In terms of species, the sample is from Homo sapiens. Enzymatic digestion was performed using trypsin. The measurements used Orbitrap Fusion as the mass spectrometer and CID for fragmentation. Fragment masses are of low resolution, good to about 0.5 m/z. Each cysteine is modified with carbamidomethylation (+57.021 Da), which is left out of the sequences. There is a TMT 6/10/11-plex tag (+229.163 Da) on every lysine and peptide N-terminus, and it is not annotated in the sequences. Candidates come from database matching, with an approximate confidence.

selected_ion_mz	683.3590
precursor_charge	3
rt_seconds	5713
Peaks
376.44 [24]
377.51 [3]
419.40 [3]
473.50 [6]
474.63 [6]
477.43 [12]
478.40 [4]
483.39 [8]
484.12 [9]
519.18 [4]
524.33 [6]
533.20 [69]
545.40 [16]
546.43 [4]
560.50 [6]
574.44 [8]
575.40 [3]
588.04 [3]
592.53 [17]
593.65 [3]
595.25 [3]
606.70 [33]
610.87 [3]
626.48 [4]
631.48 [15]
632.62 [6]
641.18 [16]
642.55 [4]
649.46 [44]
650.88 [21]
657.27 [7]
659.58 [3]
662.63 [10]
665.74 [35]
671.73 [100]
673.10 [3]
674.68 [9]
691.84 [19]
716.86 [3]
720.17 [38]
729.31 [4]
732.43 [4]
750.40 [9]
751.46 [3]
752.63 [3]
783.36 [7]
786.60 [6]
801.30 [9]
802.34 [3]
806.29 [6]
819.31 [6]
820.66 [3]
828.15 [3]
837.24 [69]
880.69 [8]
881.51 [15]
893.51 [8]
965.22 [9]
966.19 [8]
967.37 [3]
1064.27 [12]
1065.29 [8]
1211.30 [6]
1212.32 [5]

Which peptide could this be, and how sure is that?
GEEPPPEVFSTGDTK (almost certain, 99%)

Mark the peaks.
- y1, 376.44
- y1 13C, 377.51
- y2, 477.43
- y2 13C, 478.40
- b7^2, 483.39
- b8^2, 533.20
- b3, 545.40
- b3 13C, 546.43
- y3-H2O, 574.44
- y3, 592.53
- y3 13C, 593.65
- b9^2 or y9^2, 606.70
- y4-H2O, 631.48
- y4-H2O 13C, 632.62
- b10-H2O^2, 641.18
- b4, 642.55
- y4, 649.46
- b12-H2O^2, 720.17
- y5-H2O, 732.43
- y5, 750.40
- y5 13C, 751.46
- y12^2, 752.63
- b13^2, 786.60
- b14^2, 837.24
- y14^2, 881.51

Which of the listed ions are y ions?
y1, y2, y3, y4, y5, y12 and y14.

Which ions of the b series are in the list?
b3, b4, b7, b8, b13 and b14.